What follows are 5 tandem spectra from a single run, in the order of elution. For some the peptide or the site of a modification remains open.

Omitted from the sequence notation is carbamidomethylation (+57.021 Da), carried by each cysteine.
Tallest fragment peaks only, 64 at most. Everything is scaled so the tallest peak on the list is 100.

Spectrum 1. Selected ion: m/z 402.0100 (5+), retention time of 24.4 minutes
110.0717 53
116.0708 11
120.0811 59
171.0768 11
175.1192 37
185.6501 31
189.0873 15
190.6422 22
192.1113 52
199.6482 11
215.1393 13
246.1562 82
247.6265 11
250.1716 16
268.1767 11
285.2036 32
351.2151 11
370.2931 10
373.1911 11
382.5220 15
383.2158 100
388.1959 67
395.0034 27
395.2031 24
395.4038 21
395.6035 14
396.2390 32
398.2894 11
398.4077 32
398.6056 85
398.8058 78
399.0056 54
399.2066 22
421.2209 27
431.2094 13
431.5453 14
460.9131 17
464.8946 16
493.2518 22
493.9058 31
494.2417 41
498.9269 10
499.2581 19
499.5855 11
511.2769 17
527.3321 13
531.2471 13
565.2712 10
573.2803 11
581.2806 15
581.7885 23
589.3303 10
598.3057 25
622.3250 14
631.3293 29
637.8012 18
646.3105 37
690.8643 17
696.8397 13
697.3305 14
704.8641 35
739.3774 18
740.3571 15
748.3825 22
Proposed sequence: RKLESTESRSSFSQHAR (99%)
Mods: none; Chemical formula: C82H136N30O29; Precursor mass error: +2.3 ppm; Observed mass: 2005.014 Da
Peaks accounted for:
383.22 → y3
398.61 → precursor-NH3^5
246.16 → y2
398.81 → precursor-NH3^5 13C
388.20 → y10+++
120.08 → immonium F
399.01 → precursor-NH3^5 13C2
110.07 → immonium H
192.11 → y3++
494.24 → y4-NH3
646.31 → y11++
175.12 → y1
704.86 → b12++
398.41 → precursor-H2O^5
285.20 → b2
493.91 → y13+++
631.33 → b11++
421.22 → b11+++
598.31 → y5
581.79 → y10++
190.64 → b3-H2O++
748.38 → b13++
399.21 → precursor-NH3^5 13C3
499.26 → b13+++
637.80 → y11-NH3++
739.38 → b13-H2O++
511.28 → y4
464.89 → y12+++
740.36 → y13++
189.09 → int ST
581.28 → y5-NH3
431.55 → y11+++ 13C
622.33 → b11-H2O++
527.33 → b4
431.21 → y11+++
696.84 → y12++
171.08 → int ST-H2O
398.29 → b3
268.18 → b2-NH3
573.28 → y10-NH3++
373.19 → y6++
247.63 → y4-NH3++
199.65 → b3++
370.29 → a3

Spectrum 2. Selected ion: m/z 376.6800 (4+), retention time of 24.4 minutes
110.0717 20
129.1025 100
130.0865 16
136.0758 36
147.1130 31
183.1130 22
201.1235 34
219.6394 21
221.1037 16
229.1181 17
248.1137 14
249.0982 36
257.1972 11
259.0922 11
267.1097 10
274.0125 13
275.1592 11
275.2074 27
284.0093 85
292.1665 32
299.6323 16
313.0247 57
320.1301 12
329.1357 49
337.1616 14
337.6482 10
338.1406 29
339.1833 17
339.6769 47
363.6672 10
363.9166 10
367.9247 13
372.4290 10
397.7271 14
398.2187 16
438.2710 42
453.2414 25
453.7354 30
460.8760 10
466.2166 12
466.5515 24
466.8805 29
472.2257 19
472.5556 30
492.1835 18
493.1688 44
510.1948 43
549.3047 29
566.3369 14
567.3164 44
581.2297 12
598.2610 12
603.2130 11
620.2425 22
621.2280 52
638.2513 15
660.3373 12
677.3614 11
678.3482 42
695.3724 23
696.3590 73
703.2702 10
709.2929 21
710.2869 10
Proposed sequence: AQHEDQVEQ[Deamidated]YKK (75%); alternatively AQHEDQVEQYKK at M+1 (10%); alternatively AQHEDQ[Deamidated]VEQYKK (5%)
Observed mass: 1502.691 Da
Peaks accounted for, taking the likeliest candidate:
129.10 → y1-H2O
696.36 → y5
339.68 → y5-H2O++
567.32 → y4
510.19 → int QHED
438.27 → y3
678.35 → y5-H2O
136.08 → immonium Y
147.11 → y1
453.74 → y7-NH3++
549.30 → y4-H2O
275.21 → y2
453.24 → y7-H2O++
219.64 → y3++
709.29 → b6
110.07 → immonium H
130.09 → y1-NH3
398.22 → y6++
337.16 → b3
320.13 → b3-NH3
581.23 → b5
257.20 → y2-H2O
372.43 → precursor-NH3++++

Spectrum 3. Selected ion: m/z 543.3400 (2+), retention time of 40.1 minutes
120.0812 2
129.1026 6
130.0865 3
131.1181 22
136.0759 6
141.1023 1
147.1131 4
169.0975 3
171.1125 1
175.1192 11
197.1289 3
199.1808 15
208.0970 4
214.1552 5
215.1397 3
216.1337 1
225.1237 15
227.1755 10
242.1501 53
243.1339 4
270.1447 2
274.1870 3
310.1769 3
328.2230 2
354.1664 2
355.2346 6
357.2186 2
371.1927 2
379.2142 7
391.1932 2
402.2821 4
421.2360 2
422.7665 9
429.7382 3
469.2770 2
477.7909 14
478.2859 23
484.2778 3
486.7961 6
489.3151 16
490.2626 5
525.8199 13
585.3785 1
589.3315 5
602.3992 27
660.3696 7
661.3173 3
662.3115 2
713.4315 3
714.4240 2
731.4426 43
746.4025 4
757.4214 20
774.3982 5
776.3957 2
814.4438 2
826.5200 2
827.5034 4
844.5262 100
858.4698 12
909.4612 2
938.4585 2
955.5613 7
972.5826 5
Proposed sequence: LQLELSKVR (99%)
Mods: none; Chemical formula: C48H88N14O14; Precursor mass error: +4.6 ppm; Observed mass: 1084.665 Da
Peaks accounted for:
844.53 → y7
242.15 → b2
731.44 → y6
602.40 → y5
478.29 → y8-NH3++
489.32 → y4
225.12 → b2-NH3
477.79 → y8-H2O++
175.12 → y1
422.77 → y7++
955.56 → y8-NH3
355.23 → b3
486.80 → y8++
214.16 → a2
972.58 → y8
243.13 → int LE
402.28 → y3
827.50 → y7-NH3
215.14 → int LE-CO
274.19 → y2
713.43 → y6-H2O
484.28 → b4
357.22 → y6-H2O++
826.52 → y7-H2O
371.19 → int QLE
585.38 → y5-NH3
216.13 → int SK

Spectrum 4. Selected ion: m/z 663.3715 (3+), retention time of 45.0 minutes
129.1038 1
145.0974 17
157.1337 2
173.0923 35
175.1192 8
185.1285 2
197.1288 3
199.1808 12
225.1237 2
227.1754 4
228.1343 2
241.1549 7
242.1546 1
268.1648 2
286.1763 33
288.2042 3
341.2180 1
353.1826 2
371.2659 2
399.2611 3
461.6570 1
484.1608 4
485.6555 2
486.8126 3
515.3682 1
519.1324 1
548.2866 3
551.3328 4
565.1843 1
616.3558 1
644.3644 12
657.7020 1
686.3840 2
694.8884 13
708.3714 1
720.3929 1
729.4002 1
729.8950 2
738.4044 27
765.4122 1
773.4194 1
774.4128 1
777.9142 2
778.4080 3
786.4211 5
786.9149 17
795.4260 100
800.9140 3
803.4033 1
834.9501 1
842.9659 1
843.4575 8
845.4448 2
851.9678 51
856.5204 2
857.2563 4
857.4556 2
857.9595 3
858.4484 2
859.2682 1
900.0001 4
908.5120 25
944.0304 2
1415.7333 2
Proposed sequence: TALINSTGEEVAMRKLVR (99%)
Mods: none; Chemical formula: C84H150N26O27S; Precursor mass error: +2.1 ppm; Observed mass: 1987.093 Da
Peaks accounted for:
795.43 → y14++
851.97 → y15++
173.09 → b2
286.18 → b3
738.40 → y13++
908.51 → y16++
145.10 → a2
786.91 → y14-NH3++
694.89 → y12++
644.36 → y11++
199.18 → int LI-CO
843.46 → y15-NH3++
175.12 → y1
786.42 → y14-H2O++
227.18 → int LI
900.00 → y16-NH3++
551.33 → y9++
486.81 → y8++
399.26 → b4
857.96 → b16++
729.90 → y13-NH3++
371.27 → a4
157.13 → int AL-CO
185.13 → int AL
944.03 → y17++
268.16 → b3-H2O
228.13 → int IN
856.52 → y7-NH3
341.22 → int LIN
657.70 → precursor-NH3+++
842.97 → y15-H2O++
515.37 → y4
729.40 → y13-H2O++

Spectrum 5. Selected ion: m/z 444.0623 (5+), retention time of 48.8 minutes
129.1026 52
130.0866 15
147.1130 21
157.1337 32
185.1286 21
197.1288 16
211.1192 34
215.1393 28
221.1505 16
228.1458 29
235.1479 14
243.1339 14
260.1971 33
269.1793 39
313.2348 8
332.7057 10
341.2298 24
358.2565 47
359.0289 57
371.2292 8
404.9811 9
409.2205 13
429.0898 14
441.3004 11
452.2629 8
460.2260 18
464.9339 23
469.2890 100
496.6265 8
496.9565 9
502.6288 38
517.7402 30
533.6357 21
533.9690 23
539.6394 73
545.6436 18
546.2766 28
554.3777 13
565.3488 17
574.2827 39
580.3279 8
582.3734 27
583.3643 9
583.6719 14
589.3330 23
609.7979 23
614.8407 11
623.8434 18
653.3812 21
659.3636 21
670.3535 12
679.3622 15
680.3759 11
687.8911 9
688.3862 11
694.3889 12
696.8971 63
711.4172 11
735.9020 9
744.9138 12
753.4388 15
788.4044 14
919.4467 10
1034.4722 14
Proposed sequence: ARLQLELSKVREEFKELK (99%)
Mods: none; Chemical formula: C99H170N28O29; Precursor mass error: +2.8 ppm; Observed mass: 2215.275 Da
Peaks accounted for:
469.29 → b4
696.90 → y11++
129.10 → y1-H2O
502.63 → y12+++
211.12 → b2-NH3
260.20 → y2
228.15 → b2
215.14 → int LE-CO
582.37 → b5
341.23 → b3
464.93 → y11+++
589.33 → y9++
147.11 → y1
653.38 → y10++
545.64 → y13+++
565.35 → b5-NH3
753.44 → y12++
130.09 → y1-NH3
243.13 → int LE
235.15 → b4++
554.38 → a5
694.39 → b6-NH3
711.42 → b6
688.39 → y11-NH3++
332.71 → y5++
687.89 → y11-H2O++
580.33 → y9-H2O++
371.23 → y3-H2O
452.26 → b4-NH3
313.23 → a3
Probable co-eluting peptide: LALDMEIHAYR/3 at m/z 444.57, with b2 185.13, y3 409.22, y4 546.28, y5 659.36, y6 788.40, y7 919.45, y8 1034.47

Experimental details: Sample species: Homo sapiens. Proteins were digested with trypsin. For these spectra the fragmentation method was HCD.